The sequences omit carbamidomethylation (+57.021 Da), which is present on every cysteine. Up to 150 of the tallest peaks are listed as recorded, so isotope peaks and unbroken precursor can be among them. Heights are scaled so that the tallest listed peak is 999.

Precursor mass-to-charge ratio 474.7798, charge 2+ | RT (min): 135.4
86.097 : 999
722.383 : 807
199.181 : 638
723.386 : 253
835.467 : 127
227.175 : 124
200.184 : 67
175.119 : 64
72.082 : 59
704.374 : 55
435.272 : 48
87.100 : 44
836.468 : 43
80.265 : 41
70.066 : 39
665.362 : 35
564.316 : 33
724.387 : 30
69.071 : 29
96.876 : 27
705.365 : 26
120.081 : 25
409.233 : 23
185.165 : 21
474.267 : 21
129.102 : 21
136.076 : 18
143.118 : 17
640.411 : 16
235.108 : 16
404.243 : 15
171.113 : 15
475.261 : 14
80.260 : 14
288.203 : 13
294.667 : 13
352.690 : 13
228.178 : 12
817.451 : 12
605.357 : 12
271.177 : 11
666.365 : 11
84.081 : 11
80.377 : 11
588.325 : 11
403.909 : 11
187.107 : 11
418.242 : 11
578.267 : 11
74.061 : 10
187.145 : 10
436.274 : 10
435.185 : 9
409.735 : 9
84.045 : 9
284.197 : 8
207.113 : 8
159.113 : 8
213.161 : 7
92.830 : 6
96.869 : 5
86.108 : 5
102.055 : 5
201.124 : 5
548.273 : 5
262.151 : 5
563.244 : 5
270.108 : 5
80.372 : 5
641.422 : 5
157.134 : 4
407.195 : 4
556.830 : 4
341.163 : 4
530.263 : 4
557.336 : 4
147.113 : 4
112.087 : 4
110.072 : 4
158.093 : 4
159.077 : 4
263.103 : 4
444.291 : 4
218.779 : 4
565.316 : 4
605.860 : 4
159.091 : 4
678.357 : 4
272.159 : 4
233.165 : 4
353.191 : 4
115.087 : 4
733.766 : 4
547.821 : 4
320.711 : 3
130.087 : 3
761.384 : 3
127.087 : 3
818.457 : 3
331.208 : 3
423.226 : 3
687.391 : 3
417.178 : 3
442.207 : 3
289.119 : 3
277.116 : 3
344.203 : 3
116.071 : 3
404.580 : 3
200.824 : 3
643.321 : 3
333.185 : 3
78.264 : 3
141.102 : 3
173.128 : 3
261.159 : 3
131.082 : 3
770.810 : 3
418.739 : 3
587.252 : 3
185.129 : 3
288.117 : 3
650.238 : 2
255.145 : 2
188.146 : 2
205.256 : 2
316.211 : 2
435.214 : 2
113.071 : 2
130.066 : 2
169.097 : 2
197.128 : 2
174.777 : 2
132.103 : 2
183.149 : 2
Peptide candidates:
* IIGTEFIR (99%)
PTMs: none; Molecular formula: C44H73N11O12; Monoisotopic mass: 947.5440 Da; Error: +1.1 ppm; Explained intensity: 84%; Bonds covered: 7 of 7; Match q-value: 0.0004; Residues the ladder does not order: none
Explained peaks: immonium T 74.061, immonium E-H2O 84.045, immonium L/I 86.097, immonium L/I M+1 87.100, immonium E 102.055, immonium R-NH3 112.087, immonium F 120.081, GT-CO internal 131.082, IG-CO internal 143.118, y1-NH3 158.093, GT internal 159.077, IG internal 171.113, y1 175.119, a2 199.181, a2 M+1 200.184, b2 227.175, b2 M+1 228.178, FI-CO internal 233.165, FI internal 261.159, GTE-H2O internal 270.108, y2-NH3 271.177, IGT internal 272.159, EF internal 277.116, b3 284.197, GTE internal 288.117, y2 288.203, y5^2+ 333.185, y6-H2O^2+ 352.690, y6-H2O^2+ M+1 353.191, y7-H2O^2+ 409.233, y7-H2O^2+ M+1 409.735, y7^2+ 418.242, GTEF internal 435.185, y3 435.272, y3 M+1 436.274, y4 564.316, y4 M+1 565.316, y5 665.362, y5 M+1 666.365, y6-H2O 704.374, y6 722.383, y6 M+1 723.386, y6 M+2 724.387, y7-H2O 817.451, y7-H2O M+1 818.457, y7 835.467, y7 M+1 836.468

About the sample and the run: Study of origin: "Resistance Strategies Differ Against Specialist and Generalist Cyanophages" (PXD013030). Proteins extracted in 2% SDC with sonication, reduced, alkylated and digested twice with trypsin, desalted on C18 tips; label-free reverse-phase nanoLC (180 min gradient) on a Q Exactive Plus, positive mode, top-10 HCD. Experimental condition: organism: Synechococcus; treatment: cyanophage infection. Proteolysis: trypsin. Fragmentation type: HCD.